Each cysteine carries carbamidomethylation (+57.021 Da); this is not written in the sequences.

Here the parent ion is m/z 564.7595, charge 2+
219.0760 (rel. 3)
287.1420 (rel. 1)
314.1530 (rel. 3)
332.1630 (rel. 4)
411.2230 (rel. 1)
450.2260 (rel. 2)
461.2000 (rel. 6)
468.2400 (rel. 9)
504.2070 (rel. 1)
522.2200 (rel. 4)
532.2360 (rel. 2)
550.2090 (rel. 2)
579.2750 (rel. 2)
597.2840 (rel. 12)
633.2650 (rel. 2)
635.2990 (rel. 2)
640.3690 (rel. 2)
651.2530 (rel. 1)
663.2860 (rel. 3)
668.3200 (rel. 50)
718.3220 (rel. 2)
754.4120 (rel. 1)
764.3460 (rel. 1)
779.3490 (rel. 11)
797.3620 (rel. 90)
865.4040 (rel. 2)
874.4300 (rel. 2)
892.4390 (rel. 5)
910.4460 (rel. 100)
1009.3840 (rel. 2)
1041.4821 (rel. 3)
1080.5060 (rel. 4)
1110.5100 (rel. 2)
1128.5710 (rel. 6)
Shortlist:
1) SMLEAEGYTK (very high, 99%)
Mods: none
Chemical formula: C48H77N11O18S
Error: -11.0 ppm
Matched intensity: 88%
Cleavages seen: 7 of 9
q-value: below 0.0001
Protein: CRAL-TRIO domain-containing protein (PDIGIT_LOCUS12139, A0A9W4UQL7)
Residues: 50-59
Organism: Periconia digitata
Stretches of unproven order: Y8-K10
Interpreted peaks: b2 219.0760, b3-H2O 314.1530, b3 332.1630, y3 411.2230, y4-H2O 450.2260, b4 461.2000, y4 468.2400, b5 532.2360, y5-H2O 579.2750, y5 597.2840, y6 668.3200, y7-H2O 779.3490, y7 797.3620, y8-H2O 892.4390, y8 910.4460, y9 1041.4821

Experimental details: The sample material stems from Periconia digitata. Recorded for this sample: strain: Y3 (CNCM I-4278); material: mycelium. The proteins underwent trypsin digestion. Instrument used: timsTOF Pro.